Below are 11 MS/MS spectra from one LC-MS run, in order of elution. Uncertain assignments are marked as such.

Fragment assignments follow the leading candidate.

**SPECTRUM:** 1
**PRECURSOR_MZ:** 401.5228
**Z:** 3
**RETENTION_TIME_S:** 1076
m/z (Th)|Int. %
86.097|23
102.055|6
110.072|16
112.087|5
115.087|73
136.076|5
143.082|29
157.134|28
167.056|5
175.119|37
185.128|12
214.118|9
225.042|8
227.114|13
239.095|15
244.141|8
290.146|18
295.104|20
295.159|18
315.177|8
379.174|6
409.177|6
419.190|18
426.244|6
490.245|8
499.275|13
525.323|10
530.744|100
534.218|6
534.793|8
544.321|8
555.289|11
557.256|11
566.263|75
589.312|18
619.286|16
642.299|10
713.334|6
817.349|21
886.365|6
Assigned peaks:
175.119  y1
290.146  y2
419.190  y3
534.218  y4
817.349  y6
409.177  y6^2
530.744  y8^2
566.263  y9^2
143.082  b2
557.256  y9-H2O^2
115.087  a2
244.141  int. SR
315.177  int. ASR
102.055  imm(E)
112.087  imm(R-NH3)
Match: AASRPWDEDR
Chance of being right: 0.99
Also possible: -
Organism: Paracoccus denitrificans

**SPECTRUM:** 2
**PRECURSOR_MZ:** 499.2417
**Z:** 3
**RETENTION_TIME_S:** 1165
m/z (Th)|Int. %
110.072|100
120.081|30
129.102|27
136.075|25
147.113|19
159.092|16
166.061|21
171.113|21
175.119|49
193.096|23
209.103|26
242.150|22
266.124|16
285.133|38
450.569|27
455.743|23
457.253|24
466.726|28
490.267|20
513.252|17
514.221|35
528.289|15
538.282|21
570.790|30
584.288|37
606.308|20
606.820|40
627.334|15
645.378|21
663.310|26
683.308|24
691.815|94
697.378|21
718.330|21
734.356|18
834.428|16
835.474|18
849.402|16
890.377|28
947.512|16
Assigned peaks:
175.119  y1
457.253  y5
528.289  y6
718.330  y8
890.377  y10
514.221  y11^2
663.310  y14^2
691.815  y15^2
171.113  b2
242.150  b3
683.308  y15-NH3^2
110.072  imm(H)
Match: IGALNHGDSCAGPGAR
Chance of being right: 0.90
Also possible: -
Organism: Paracoccus denitrificans

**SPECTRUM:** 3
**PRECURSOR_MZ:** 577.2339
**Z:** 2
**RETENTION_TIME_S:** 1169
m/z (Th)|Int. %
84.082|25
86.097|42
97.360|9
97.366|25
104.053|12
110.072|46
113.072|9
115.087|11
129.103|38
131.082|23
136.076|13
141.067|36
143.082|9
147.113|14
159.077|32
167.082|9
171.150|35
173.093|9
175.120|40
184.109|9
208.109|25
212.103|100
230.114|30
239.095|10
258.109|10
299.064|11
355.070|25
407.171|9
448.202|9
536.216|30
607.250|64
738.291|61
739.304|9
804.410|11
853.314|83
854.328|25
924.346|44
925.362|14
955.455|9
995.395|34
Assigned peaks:
175.120  y1
407.171  y3
536.216  y4
607.250  y5
738.291  y6
853.314  y7
924.346  y8
995.395  y9
159.077  b2
230.114  b3
141.067  b2-H2O
212.103  b3-H2O
131.082  a2
115.087  int. AA-CO
143.082  int. AA
173.093  int. TA
258.109  int. AAD
104.053  imm(M)
Match: GTAADMAECER
Chance of being right: 0.90
Also possible: -
Organism: Paracoccus denitrificans

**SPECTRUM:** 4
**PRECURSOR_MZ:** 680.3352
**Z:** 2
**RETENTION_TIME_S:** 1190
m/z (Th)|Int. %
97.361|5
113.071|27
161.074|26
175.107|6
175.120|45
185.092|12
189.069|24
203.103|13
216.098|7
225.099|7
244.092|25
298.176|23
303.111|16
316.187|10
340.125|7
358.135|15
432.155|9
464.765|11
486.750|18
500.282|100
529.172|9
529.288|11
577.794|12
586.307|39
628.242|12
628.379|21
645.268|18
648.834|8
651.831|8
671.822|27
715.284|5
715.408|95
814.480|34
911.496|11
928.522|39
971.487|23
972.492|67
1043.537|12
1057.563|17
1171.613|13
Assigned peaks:
175.120  y1
500.282  y4
628.379  y5
715.408  y6
814.480  y7
928.522  y8
464.765  y8^2
1057.563  y9
529.288  y9^2
1171.613  y10
586.307  y10^2
651.831  y11^2
189.069  b2
303.111  b3
432.155  b4
645.268  b6
911.496  y8-NH3
577.794  y10-NH3^2
529.172  b5-NH3
628.242  b6-NH3
161.074  a2
671.822  parent-NH3^2
216.098  int. NE-CO
244.092  int. NE
340.125  int. NEN-H2O
358.135  int. NEN
Match: GMNENVSKPLDR
Chance of being right: 0.99
Also possible: -
Organism: Paracoccus denitrificans

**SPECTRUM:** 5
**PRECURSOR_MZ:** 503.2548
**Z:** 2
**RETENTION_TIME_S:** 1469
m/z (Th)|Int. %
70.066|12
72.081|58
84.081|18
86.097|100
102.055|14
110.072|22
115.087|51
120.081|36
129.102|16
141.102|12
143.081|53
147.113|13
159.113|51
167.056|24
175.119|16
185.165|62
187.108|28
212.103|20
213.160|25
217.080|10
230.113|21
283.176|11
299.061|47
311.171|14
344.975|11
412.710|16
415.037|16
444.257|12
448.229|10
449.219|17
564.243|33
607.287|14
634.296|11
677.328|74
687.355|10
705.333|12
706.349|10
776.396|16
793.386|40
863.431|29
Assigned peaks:
147.113  y1
449.219  y4
564.243  y5
677.328  y6
776.396  y7
863.431  y8
143.081  b2
230.113  b3
129.102  y1-H2O
212.103  b3-H2O
311.171  b4-H2O
115.087  a2
159.113  int. SV-CO
185.165  int. VL-CO
187.108  int. SV
213.160  int. VL
72.081  imm(V)
84.081  imm(K-NH3)
86.097  imm(L/I)
Match: AASVLDCQAK
Chance of being right: 0.90
Also possible: -
Organism: Paracoccus denitrificans

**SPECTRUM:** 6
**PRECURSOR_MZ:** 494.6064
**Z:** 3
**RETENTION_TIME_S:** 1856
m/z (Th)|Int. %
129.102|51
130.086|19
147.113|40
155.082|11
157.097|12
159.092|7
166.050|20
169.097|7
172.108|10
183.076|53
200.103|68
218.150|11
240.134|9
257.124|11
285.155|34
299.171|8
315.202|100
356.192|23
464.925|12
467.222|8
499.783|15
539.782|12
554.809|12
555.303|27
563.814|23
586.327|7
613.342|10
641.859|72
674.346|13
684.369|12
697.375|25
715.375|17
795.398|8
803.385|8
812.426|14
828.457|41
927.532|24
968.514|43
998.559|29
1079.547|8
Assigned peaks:
147.113  y1
218.150  y2
315.202  y3
586.327  y5
715.375  y6
828.457  y7
927.532  y8
998.559  y9
499.783  y9^2
563.814  y10^2
613.342  y11^2
641.859  y12^2
200.103  b2
257.124  b3
356.192  b4
129.102  y1-H2O
130.086  y1-NH3
285.155  y5-NH3^2
554.809  y10-H2O^2
555.303  y10-NH3^2
183.076  b2-NH3
467.222  b5-NH3
172.108  a2
157.097  int. GV
169.097  int. PA
299.171  int. VQA
Match: AQGVQAVIERDPAK
Chance of being right: 0.99
Also possible: -
Organism: Paracoccus denitrificans

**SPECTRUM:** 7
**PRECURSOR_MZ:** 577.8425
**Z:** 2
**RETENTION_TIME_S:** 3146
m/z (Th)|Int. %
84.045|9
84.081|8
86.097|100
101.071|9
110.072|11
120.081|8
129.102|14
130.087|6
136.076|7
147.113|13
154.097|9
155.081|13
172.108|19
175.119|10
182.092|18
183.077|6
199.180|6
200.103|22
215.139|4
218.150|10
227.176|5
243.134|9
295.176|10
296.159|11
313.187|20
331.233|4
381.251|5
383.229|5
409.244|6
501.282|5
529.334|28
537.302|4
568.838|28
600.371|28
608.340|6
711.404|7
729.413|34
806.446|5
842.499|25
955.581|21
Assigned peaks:
147.113  y1
218.150  y2
331.233  y3
529.334  y5
600.371  y6
729.413  y7
842.499  y8
955.581  y9
200.103  b2
313.187  b3
129.102  y1-H2O
130.087  y1-NH3
711.404  y7-H2O
182.092  b2-H2O
183.077  b2-NH3
295.176  b3-H2O
296.159  b3-NH3
409.244  b4-NH3
537.302  b5-H2O
608.340  b6-H2O
806.446  b8-H2O
101.071  a1
172.108  a2
568.838  parent-H2O^2
199.180  int. LL-CO
215.139  int. TL
227.176  int. LL
243.134  int. LE
383.229  int. APTL
84.045  imm(E-H2O)
84.081  imm(K-NH3)
86.097  imm(L/I)
Match: QALLEAPTLAK
Chance of being right: 0.99
Also possible: -
Organism: Paracoccus denitrificans

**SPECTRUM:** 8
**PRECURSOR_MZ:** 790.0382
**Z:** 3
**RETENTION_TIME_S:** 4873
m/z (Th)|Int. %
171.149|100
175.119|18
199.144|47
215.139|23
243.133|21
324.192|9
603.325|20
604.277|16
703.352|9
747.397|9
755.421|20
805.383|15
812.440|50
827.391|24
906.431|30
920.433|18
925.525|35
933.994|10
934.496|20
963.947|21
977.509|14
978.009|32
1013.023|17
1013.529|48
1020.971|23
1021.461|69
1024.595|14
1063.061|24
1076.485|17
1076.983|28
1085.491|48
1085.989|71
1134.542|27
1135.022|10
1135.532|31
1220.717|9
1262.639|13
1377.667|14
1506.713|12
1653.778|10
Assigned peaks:
175.119  y1
603.325  y4
805.383  y6
906.431  y7
1021.461  y8
1134.542  y9
1262.639  y10
1377.667  y11
1506.713  y12
1653.778  y13
827.391  y13^2
920.433  y14^2
963.947  y15^2
1020.971  y16^2
1085.491  y17^2
1135.022  y18^2
199.144  b2
1076.485  y17-H2O^2
1076.983  y17-NH3^2
171.149  a2
1085.989  y17^2 iso1
Match: VVENSWFEDKLDTSDEWIR
Chance of being right: 0.99
Also possible: -
Organism: Paracoccus denitrificans

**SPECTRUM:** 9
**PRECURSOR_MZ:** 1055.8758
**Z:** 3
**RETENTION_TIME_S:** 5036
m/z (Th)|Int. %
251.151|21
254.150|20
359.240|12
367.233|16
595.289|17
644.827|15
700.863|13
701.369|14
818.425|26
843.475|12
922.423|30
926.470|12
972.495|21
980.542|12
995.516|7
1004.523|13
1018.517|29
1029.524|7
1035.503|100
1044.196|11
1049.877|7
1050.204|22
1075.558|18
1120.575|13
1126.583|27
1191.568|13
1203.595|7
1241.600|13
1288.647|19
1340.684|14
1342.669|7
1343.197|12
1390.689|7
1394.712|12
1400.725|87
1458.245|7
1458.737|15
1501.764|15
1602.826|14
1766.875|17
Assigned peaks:
359.240  y3
843.475  y7
980.542  y8
1394.712  y12
1120.575  y20^2
1458.245  y28^2
972.495  y28^3
251.151  b2
926.470  b10
1049.877  parent-H2O^3
1050.204  parent-NH3^3
1458.737  y28^2 iso1
Match: IHGSSGTTGKPTVVGYTQADIDHWANLIAR
Chance of being right: 0.60
Also possible: -
Likely interfering peptide: HGHVNYDVIPGVIYTTPEVASVGLTEEAAK [z=3] - y8 818.425, y10 1004.523, b9 1035.503, y11 1075.558, b12 1288.647, y14 1400.725, y15 1501.764, y16 1602.826, b16 1766.875

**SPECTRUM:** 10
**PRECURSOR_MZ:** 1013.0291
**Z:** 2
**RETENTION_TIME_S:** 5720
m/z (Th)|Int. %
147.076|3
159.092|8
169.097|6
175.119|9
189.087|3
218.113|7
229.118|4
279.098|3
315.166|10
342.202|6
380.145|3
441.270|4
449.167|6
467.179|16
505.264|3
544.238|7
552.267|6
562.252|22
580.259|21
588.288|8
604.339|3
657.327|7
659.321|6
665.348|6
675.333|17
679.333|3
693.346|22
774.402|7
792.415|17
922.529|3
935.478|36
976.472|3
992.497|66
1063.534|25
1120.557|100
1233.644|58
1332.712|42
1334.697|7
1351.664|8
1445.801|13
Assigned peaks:
175.119  y1
935.478  y9
992.497  y10
1063.534  y11
1120.557  y12
1233.644  y13
1332.712  y14
1445.801  y15
189.087  b2
467.179  b4
580.259  b5
693.346  b6
792.415  b7
552.267  y12-NH3^2
449.167  b4-H2O
562.252  b5-H2O
675.333  b6-H2O
774.402  b7-H2O
665.348  a6
229.118  int. DL
279.098  int. YD
342.202  int. DLI
380.145  int. TYD
441.270  int. DLIV
505.264  int. YDLI
Match: STYDLIVIGAGPGGYVCAIR
Chance of being right: 0.90
Also possible: -
Organism: Paracoccus denitrificans

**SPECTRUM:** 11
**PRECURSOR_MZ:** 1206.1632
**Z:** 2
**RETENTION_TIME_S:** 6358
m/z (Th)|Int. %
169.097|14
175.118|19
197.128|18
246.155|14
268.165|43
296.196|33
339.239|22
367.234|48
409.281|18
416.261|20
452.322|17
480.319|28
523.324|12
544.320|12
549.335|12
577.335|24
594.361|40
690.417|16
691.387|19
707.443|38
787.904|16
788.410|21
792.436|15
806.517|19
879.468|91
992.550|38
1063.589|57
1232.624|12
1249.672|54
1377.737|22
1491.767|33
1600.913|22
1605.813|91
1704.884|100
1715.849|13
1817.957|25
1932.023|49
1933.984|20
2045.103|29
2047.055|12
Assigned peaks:
175.118  y1
246.155  y2
416.261  y4
544.320  y5
691.387  y6
792.436  y7
879.468  y8
992.550  y9
1063.589  y10
1249.672  y11
1377.737  y12
1491.767  y13
1605.813  y14
1704.884  y15
1817.957  y16
1932.023  y17
2045.103  y18
169.097  b2
268.165  b3
367.234  b4
480.319  b5
594.361  b6
707.443  b7
806.517  b8
577.335  b6-NH3
690.417  b7-NH3
339.239  a4
452.322  a5
197.128  int. PV
296.196  int. PVV
409.281  int. PVVL
523.324  int. PVVLN
Match: APVVLNIVNNQWAISTFQGIAR
Chance of being right: 0.99
Also possible: -
Organism: Paracoccus denitrificans

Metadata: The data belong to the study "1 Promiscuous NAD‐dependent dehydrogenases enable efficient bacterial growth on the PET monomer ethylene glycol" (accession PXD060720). The sample analysed here came from Paracoccus denitrificans SD1. The study asks which enzymes let Paracoccus denitrificans grow on the PET monomer ethylene glycol. Label-free whole-cell proteomics compared cells grown on ethylene glycol with cells grown on glyoxylate, and also profiled laboratory-evolved strains grown on ethylene glycol. Sample details: material: cells. Digested with trypsin. Run on Orbitrap Exploris 480, fragmented with HCD.